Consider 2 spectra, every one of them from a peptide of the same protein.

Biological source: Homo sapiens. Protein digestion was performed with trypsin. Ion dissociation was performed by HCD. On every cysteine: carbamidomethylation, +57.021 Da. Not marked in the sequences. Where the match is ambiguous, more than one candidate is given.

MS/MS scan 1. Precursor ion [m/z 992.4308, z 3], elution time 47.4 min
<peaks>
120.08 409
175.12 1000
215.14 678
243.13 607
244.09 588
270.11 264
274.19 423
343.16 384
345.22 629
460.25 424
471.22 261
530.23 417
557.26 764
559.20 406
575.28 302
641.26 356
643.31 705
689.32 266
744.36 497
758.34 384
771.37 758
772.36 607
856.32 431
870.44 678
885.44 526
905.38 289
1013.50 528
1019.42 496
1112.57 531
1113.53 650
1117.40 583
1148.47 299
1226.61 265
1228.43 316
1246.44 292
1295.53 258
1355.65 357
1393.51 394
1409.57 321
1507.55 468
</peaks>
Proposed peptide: IEPGDM(+15.99)LLQVNEINFENM(+15.99)S(+79.97)NDDAVR
Est. probability: 98%
Close rivals: none found
Explained peaks: 120.08 imm F, 175.12 y1, 215.14 a2, 243.13 b2, 244.09 internal NE, 270.11 internal PGD, 274.19 y2, 343.16 internal VNE, 345.22 y3, 460.25 y4, 471.22 internal QVNE, 530.23 internal PGDM(+15.99)L, 557.26 y5-H2O, 559.20 y9++, 575.28 y5, 641.26 b6-H2O, 643.31 internal PGDM(+15.99)LL, 689.32 y6, 744.36 a7, 758.34 y7-H3PO4, 772.36 b7, 856.32 y7, 885.44 b8, 905.38 y8-H3PO4, 1013.50 b9, 1019.42 y9-H3PO4, 1112.57 b10, 1117.40 y9, 1148.47 y10-H3PO4, 1226.61 b11, 1228.43 y10-H2O, 1246.44 y10, 1295.53 y11-H3PO4, 1355.65 b12, 1393.51 y11, 1409.57 y12-H3PO4, 1507.55 y12

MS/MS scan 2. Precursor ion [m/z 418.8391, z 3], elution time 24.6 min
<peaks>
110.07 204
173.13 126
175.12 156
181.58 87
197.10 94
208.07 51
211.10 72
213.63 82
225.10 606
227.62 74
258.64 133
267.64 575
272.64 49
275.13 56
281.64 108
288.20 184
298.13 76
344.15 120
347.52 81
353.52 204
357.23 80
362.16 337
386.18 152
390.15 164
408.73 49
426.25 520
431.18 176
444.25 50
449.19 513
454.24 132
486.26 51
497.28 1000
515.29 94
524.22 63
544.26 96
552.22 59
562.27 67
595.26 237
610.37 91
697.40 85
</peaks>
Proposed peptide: SHHSLAS(+79.97)S(+79.97)LR
Est. probability: 98%
Close rivals: none found
Explained peaks: 110.07 imm H, 175.12 y1, 181.58 b3++, 197.10 a2, 225.10 b2, 272.64 b5-H2O++, 275.13 internal HH, 281.64 b5++, 288.20 y2, 298.13 y5-H3PO4++, 344.15 b3-H2O, 357.23 y3-H3PO4, 362.16 b3, 386.18 parent-H3PO4+++, 431.18 b4-H2O, 449.19 b4, 524.22 y4-H3PO4, 544.26 b5-H2O, 562.27 b5, 595.26 y5-H3PO4

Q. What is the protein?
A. Segment polarity protein dishevelled homolog DVL-3 (DVL3, Q92997).

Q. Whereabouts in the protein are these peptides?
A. IEPGDMLLQVNEINFENMSNDDAVR (293-317), SHHSLASSLR (636-645).

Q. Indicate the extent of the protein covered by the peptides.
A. Coverage by residue: 35 of 716 (5%).